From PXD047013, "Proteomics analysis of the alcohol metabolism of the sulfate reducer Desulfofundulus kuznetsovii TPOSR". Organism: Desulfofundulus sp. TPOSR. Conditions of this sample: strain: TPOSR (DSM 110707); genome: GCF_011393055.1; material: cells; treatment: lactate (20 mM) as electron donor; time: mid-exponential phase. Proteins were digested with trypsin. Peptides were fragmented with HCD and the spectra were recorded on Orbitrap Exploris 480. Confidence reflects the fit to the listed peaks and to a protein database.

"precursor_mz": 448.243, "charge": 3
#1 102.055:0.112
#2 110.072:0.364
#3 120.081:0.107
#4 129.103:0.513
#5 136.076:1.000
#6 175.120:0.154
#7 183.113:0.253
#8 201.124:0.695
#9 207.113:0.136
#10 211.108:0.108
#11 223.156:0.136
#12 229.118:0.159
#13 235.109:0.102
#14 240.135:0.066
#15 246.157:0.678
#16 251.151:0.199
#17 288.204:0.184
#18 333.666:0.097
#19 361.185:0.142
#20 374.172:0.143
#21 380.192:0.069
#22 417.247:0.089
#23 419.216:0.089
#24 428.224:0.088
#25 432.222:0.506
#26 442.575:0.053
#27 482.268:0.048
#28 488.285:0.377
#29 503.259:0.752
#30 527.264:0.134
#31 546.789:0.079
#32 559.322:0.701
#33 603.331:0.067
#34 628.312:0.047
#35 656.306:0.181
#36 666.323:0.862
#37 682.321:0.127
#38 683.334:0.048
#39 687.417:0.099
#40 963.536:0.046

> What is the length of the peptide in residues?
Residue count: 11.

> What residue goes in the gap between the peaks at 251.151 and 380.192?
A residue mass of 129.043, that of glutamate (E), matches the observed gap of 129.041.

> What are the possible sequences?
HLEFEKAAELR, confident

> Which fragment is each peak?
102.055	Imm-E
110.072	Imm-H
120.081	Imm-F
175.120	y1
223.156	a2
251.151	b2
288.204	y2
380.192	b3
417.247	y3
419.216	b7-H2O²⁺
428.224	b7²⁺
482.268	y8²⁺
488.285	y4
527.264	b4
546.789	y9²⁺
559.322	y5
603.331	y10²⁺
628.312	a5
656.306	b5
687.417	y6
963.536	y8

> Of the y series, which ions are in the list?
y1, y2, y3, y4, y5, y6, y8, y9 and y10.